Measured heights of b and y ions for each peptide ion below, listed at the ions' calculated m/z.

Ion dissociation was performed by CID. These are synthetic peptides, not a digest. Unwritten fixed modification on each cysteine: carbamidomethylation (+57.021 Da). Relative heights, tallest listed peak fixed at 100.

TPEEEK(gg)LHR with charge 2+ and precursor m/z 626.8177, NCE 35
199.108 3 b2
312.178 24 y2
328.150 7 b3
398.725 1 y5++
414.690 1 b6++
425.262 21 y3
457.193 6 b4
463.246 4 y6++
471.232 4 b7++
527.767 37 y7++
539.762 2 b8++
576.294 100 y8++
586.235 11 b5
667.400 21 y4
796.442 26 y5
828.373 12 b6
925.485 30 y6
941.457 15 b7
1054.528 16 y7
1078.516 25 b8

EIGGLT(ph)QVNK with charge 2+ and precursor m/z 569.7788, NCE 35
243.134 17 b2
261.156 64 y2
300.155 1 b3
357.177 2 b4
360.224 25 y3
391.694 6 y6++
420.205 14 y7++
448.716 100 y8++
470.261 11 b5
488.283 19 y4
505.258 6 y9++
651.275 2 b6
669.297 79 y5
779.333 2 b7
782.381 11 y6
839.402 13 y7
878.402 14 b8
896.424 76 y8
992.445 16 b9

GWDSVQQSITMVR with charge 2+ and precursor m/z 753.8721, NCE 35
244.108 5 b2
274.187 10 y2
359.135 8 b3
405.228 22 y3
446.167 5 b4
481.758 2 y8++
506.276 74 y4
545.235 17 b5
574.808 2 y10++
619.360 17 y5
632.322 9 y11++
673.294 9 b6
706.392 52 y6
725.361 5 y12++
801.353 15 b7
834.450 45 y7
888.385 6 b8
962.509 100 y8
1001.469 25 b9
1061.577 13 y9
1102.516 13 b10
1148.609 21 y10
1233.557 9 b11
1263.636 12 y11
1332.625 19 b12

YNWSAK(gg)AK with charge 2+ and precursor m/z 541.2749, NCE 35
218.150 7 y2
278.114 50 b2
402.722 8 y6++
460.288 29 y3
464.193 18 b3
468.222 1 b7++
531.325 28 y4
551.225 3 b4
618.357 75 y5
622.262 3 b5
804.436 100 y6
864.400 6 b6
918.479 7 y7
935.437 6 b7

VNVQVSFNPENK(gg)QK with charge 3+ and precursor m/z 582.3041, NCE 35
214.119 26 b2
275.171 2 y2
313.187 16 b3
316.180 3 y4++
429.227 35 y6++
441.246 10 b4
486.249 15 y7++
517.309 5 y3
540.314 17 b5
559.783 11 y8++
603.299 43 y9++
627.346 4 b6
631.352 18 y4
652.833 53 y10++
716.863 51 y11++
735.870 4 b12++
760.395 5 y5
766.397 100 y12++
774.414 4 b7
799.900 4 b13++
823.418 31 y13++
857.448 25 y6
888.457 8 b8
971.490 5 y7
985.510 1 b9
1118.559 2 y8
1205.591 2 y9

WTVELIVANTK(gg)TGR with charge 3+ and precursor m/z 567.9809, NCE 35
175.119 3 y1
232.140 5 y2
288.134 25 b2
333.188 25 y3
338.690 11 y5++
387.203 15 b3
395.712 22 y6++
431.230 26 y7++
480.765 48 y8++
516.245 7 b4
537.307 40 y9++
575.326 24 y4
593.849 17 y10++
629.329 7 b5
658.370 23 y11++
676.374 15 y5
685.377 6 b11++
707.904 88 y12++
735.901 5 b12++
742.413 12 b6
758.428 100 y13++
764.412 5 b13++
790.417 18 y6
841.482 6 b7
861.454 13 y7
912.519 2 b8
960.522 7 y8
1073.606 1 y9